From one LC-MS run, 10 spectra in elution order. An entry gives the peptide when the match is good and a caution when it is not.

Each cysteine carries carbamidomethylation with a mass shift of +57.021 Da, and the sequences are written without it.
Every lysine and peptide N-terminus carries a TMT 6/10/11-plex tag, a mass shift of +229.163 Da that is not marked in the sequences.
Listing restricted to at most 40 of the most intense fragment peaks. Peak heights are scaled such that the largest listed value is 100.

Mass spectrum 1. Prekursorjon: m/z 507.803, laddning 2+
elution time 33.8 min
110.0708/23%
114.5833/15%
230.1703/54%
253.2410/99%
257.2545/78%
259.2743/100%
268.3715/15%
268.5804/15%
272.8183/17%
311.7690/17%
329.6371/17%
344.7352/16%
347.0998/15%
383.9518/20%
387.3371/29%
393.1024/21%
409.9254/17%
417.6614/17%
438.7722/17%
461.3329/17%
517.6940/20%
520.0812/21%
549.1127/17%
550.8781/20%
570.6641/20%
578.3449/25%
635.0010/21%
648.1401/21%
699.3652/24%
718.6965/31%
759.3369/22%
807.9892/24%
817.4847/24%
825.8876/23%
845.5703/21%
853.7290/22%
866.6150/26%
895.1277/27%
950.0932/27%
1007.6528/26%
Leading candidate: not identified

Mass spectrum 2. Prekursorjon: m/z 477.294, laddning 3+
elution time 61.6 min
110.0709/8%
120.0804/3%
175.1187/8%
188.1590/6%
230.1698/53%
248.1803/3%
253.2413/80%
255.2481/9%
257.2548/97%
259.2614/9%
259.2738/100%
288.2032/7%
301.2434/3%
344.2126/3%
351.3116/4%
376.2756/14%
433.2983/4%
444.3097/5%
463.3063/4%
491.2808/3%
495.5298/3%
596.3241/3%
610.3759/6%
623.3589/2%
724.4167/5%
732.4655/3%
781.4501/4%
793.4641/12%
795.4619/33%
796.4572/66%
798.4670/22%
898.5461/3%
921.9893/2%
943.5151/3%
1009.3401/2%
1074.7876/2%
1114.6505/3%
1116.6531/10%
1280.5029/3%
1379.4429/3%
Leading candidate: unknown

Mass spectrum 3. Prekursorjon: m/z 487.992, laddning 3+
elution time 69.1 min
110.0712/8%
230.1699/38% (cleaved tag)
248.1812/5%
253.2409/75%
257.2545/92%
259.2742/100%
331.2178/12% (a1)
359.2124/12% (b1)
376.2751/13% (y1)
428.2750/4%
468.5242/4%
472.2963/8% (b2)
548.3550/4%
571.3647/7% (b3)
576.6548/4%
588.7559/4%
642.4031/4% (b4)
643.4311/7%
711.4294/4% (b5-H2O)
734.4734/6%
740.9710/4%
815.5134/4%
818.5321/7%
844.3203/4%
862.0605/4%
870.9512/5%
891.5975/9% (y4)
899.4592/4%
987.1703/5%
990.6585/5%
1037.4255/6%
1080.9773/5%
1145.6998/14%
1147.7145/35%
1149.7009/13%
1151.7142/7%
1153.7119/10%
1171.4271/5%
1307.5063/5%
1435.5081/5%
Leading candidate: ELVASKK
How sure: 85%

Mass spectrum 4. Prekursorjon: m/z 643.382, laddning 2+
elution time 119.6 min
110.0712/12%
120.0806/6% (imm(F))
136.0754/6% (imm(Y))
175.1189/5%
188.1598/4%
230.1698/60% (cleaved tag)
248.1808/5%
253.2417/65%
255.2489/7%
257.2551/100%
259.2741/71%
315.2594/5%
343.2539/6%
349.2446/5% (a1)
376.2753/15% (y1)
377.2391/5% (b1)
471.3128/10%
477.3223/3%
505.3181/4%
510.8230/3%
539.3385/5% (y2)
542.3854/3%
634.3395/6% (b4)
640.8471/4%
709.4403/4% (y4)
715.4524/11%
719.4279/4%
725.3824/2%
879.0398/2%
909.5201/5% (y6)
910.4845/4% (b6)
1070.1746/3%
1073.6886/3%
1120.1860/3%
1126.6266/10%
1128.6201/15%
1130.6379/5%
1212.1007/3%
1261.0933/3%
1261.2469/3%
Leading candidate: FAEGLYK
How sure: 70%

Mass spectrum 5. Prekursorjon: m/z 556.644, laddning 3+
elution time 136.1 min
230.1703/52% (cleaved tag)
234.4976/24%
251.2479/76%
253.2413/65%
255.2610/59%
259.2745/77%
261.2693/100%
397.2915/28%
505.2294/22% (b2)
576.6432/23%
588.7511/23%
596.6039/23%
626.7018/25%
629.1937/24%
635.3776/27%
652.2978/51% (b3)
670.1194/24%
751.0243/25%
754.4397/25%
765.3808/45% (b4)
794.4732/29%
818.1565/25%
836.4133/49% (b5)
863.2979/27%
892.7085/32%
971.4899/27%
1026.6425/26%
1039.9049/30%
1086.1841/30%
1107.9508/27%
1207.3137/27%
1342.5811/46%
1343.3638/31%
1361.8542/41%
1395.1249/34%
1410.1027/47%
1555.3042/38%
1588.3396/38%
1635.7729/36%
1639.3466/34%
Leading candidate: DCFLAAAVQSK
How sure: 30%

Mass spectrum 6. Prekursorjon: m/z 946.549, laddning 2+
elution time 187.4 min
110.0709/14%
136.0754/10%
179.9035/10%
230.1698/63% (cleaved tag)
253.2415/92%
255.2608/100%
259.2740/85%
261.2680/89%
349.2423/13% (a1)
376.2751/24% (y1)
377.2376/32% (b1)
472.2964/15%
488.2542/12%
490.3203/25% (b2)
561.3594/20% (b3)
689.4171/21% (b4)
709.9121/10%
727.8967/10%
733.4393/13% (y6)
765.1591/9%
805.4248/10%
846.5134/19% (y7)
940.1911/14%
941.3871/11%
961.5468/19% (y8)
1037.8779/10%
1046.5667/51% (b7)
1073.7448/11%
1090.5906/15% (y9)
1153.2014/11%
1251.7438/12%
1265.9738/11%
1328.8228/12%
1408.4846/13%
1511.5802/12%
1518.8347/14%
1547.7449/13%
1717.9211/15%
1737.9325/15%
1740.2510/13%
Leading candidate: FLAQLEDIGASAAK
How sure: 99%

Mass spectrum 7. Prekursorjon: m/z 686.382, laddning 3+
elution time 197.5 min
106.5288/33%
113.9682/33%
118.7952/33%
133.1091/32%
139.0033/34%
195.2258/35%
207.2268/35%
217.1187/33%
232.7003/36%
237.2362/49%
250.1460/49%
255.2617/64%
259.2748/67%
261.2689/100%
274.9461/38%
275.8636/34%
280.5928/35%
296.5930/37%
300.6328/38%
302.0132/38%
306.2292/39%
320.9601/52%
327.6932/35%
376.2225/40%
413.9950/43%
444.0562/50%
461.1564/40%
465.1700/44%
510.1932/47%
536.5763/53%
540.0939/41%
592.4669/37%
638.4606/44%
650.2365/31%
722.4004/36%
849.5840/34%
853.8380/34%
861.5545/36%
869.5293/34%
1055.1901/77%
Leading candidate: no peptide assigned

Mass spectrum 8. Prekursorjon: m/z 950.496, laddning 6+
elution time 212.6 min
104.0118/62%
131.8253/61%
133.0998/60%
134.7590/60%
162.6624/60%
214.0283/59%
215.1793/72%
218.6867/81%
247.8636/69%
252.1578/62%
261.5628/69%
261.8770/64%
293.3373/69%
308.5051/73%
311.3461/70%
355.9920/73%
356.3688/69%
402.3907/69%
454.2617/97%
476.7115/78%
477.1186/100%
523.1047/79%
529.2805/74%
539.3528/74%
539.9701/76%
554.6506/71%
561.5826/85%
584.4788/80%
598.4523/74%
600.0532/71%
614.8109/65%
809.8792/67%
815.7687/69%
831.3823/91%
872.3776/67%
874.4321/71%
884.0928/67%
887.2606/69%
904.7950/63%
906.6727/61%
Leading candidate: no reliable match

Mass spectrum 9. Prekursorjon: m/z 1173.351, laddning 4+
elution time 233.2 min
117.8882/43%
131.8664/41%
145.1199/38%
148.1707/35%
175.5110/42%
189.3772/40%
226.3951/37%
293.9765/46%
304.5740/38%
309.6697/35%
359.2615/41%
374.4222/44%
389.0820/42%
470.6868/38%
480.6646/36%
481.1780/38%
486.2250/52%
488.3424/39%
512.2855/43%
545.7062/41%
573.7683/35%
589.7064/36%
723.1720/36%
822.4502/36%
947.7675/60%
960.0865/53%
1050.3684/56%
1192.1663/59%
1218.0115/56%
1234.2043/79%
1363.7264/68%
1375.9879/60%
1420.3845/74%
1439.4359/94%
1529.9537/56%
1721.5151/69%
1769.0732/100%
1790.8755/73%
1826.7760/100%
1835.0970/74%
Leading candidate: unknown

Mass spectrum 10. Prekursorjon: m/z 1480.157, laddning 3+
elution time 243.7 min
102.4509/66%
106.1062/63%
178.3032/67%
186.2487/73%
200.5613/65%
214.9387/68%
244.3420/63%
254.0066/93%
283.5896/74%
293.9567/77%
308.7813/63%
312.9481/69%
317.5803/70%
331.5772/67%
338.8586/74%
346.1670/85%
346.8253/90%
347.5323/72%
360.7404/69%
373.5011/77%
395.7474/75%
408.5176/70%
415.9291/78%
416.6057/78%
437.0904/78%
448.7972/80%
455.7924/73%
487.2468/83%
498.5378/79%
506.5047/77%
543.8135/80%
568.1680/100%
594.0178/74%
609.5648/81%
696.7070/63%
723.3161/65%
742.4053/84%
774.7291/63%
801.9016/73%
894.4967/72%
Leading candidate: none found

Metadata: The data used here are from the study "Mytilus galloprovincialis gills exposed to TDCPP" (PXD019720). The sample analysed here came from Mytilus galloprovincialis. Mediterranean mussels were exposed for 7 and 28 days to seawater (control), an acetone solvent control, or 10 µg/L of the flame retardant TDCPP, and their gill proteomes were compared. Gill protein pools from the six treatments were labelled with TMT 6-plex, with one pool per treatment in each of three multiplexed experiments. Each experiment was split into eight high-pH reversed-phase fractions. Recorded for this sample: run type: fraction series; material: gills; mixed conditions: control, solvent control (acetone) and TDCPP 10 µg/L at 7 and 28 days; extract: high pH reversed-phase peptide fraction; fraction: fraction 6. Digestion protease: trypsin. What were the spectra measured on? LTQ Orbitrap Elite.